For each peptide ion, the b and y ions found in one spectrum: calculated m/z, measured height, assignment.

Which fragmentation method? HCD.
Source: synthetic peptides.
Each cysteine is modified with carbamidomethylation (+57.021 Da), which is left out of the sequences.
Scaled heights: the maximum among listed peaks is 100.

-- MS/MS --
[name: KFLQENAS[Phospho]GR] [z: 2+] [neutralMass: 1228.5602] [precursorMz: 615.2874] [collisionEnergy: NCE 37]
{175.119, 62} y1
{232.140, 87} y2
{276.171, 100} b2
{389.255, 62} b3
{517.313, 6} b4
{646.356, 12} b5
{760.399, 6} b6
{954.404, 19} y8

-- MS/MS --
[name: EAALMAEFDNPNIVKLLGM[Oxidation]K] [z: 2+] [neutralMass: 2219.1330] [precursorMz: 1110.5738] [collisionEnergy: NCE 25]
{351.170, 50} y3
{978.424, 50} b9
{1128.681, 100} y10
{1242.724, 100} y11
{1357.751, 50} y12
{1504.819, 50} y13

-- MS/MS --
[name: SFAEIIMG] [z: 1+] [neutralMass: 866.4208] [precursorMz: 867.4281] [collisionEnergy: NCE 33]
{207.080, 6} y2
{235.108, 30} b2
{306.145, 44} b3
{433.248, 3} y4
{435.187, 100} b4
{548.271, 50} b5
{661.356, 4} b6

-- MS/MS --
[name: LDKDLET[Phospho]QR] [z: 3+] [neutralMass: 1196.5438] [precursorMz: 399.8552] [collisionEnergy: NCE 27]
{175.119, 40} y1
{229.118, 17} b2
{303.178, 58} y2
{472.240, 36} b4
{484.192, 8} y3
{542.737, 100} y8^2+
{585.324, 21} b5
{613.234, 12} y4
{726.318, 20} y5
{841.345, 36} y6

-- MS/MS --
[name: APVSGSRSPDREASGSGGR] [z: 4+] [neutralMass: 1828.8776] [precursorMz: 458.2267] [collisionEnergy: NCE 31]
{169.097, 8} b2
{175.119, 1} y1
{433.215, 2} y5
{438.718, 10} y9^2+
{492.570, 10} y15^3+
{520.247, 2} y6
{521.580, 94} y16^3+
{544.758, 2} y11^2+
{554.603, 100} y17^3+
{586.954, 40} y18^3+
{588.274, 4} y12^2+
{591.284, 2} y7
{720.327, 1} y8

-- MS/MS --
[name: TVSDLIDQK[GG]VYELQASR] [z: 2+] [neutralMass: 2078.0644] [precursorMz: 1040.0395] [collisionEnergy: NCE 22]
{175.119, 9} y1
{201.123, 5} b2
{262.151, 17} y2
{333.188, 28} y3
{403.182, 11} b4
{461.247, 40} y4
{516.266, 32} b5
{574.331, 38} y5
{629.350, 23} b6
{703.373, 32} y6
{744.377, 23} b7
{782.410, 12} y12^2+
{838.952, 22} y13^2+
{866.437, 76} y7
{872.436, 17} b8
{896.465, 16} y14^2+
{939.981, 100} y15^2+
{965.505, 57} y8
{1114.574, 26} b9
{1207.643, 34} y9
{1213.642, 41} b10
{1335.702, 37} y10
{1376.706, 13} b11
{1450.729, 73} y11
{1505.748, 10} b12
{1563.812, 23} y12
{1618.832, 10} b13
{1746.891, 5} b14

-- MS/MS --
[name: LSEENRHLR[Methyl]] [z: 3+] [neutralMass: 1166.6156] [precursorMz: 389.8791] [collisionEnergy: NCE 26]
{189.135, 2} y1
{201.123, 2} b2
{355.214, 4} y5^2+
{419.736, 4} y6^2+
{439.278, 1} y3
{484.257, 23} y7^2+
{527.773, 100} y8^2+
{866.411, 1} b7